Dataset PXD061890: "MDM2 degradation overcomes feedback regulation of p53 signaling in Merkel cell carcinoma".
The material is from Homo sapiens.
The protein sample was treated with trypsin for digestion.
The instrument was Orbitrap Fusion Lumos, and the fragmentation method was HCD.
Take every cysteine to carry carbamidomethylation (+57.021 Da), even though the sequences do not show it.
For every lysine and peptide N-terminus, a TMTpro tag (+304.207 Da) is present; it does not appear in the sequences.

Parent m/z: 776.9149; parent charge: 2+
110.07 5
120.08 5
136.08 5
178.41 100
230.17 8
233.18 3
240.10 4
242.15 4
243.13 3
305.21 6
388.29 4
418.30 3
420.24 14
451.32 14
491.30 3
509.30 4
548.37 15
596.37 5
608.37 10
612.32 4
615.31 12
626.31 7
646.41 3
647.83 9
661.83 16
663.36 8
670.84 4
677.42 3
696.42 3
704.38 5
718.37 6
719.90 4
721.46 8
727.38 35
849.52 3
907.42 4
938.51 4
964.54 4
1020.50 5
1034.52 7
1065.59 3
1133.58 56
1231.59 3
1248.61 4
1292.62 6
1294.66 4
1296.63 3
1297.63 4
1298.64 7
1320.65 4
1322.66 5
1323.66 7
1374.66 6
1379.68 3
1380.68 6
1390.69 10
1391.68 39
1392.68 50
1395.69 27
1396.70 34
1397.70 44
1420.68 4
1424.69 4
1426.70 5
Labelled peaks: none made
First choice: no confident match
Neutral mass: 1551.815 Da